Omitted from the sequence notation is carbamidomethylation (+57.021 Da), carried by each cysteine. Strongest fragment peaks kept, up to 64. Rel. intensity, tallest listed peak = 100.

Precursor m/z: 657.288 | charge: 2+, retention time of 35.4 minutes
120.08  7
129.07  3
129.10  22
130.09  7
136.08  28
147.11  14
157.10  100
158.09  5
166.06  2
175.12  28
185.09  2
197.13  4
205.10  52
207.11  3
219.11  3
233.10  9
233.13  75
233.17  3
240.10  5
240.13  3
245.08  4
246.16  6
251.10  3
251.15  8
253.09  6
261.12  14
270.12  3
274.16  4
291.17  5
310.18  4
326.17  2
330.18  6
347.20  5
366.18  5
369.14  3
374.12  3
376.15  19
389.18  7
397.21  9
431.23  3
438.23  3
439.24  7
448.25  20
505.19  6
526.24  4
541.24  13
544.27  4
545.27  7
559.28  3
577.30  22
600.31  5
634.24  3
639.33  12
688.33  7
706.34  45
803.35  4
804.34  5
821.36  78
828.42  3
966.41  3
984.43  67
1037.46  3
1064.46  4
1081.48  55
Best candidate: TMPYDEETTAR 99%
Modified residues: none; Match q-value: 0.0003; Protein: UDP-N-acetylmuramyl-tripeptide synthetase (murE, Q73PH4); Position in protein: 511-521; Species: Treponema denticola; Precursor neutral mass: 1312.561 Da
Peak identities: imm Y 136.08; y1-NH3 158.09; y1 175.12; a2 205.10; b2 233.10; internal PY-CO 233.13; internal DE 245.08; y2 246.16; internal PY 261.12; y3-NH3 330.18; y3 347.20; internal DEE 374.12; internal PYD 376.15; y4-NH3 431.23; y4 448.25; internal PYDE 505.19; y9++ 541.24; y5-H2O 559.28; y5 577.30; internal PYDEE 634.24; y6-H2O 688.33; y6 706.34; y7-H2O 803.35; y7-NH3 804.34; y7 821.36; y8-H2O 966.41; y8 984.43; y9-NH3 1064.46; y9 1081.48

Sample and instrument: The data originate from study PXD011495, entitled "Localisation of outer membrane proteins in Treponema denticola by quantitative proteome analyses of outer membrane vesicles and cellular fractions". The sample was sourced from Treponema denticola ATCC 35405. Recorded for this sample: strain: ATCC 35405. enzyme=trypsin. Analysis was carried out on Q Exactive.